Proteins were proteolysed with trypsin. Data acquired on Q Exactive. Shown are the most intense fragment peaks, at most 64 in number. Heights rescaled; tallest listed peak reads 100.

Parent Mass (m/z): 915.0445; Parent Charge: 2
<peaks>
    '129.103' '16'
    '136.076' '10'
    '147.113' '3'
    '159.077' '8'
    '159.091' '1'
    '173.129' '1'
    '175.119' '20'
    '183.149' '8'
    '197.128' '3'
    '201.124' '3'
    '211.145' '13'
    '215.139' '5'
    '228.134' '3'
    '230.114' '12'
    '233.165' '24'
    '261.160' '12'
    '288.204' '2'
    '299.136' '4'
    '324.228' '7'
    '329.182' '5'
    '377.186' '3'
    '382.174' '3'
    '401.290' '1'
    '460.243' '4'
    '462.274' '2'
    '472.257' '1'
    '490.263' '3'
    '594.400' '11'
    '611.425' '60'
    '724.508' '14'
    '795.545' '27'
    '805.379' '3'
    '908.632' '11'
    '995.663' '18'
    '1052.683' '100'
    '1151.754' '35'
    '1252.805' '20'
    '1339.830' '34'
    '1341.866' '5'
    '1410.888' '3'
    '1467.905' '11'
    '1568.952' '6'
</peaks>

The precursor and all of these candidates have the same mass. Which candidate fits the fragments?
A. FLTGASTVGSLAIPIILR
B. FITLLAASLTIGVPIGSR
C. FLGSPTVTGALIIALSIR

The answer is A, FLTGASTVGSLAIPIILR. Matched b and y fragment ions: 16 for A, 4 for B and 4 for C.

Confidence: almost certain, 99%
Matched peaks:
| m/z | ion |
|---|---|
| 175.12 | y1 |
| 288.20 | y2 |
| 401.29 | y3 |
| 611.43 | y5 |
| 724.51 | y6 |
| 795.55 | y7 |
| 908.63 | y8 |
| 995.66 | y9 |
| 1052.68 | y10 |
| 1151.75 | y11 |
| 1252.81 | y12 |
| 1339.83 | y13 |
| 1467.91 | y15 |
| 1568.95 | y16 |
| 261.16 | b2 |
| 490.26 | b5 |
| 594.40 | y5-NH3 |
| 472.26 | b5-H2O |
| 233.17 | a2 |
| 462.27 | a5 |
| 159.08 | internal-TG |
| 173.13 | internal-TV-CO |
| 183.15 | internal-IP-CO |
| 197.13 | internal-LT-H2O |
| 201.12 | internal-TV |
| 211.15 | internal-IP |
| 215.14 | internal-LT |
| 230.11 | internal-TGA |
| 324.23 | internal-IPI |
| 329.18 | internal-GSLA |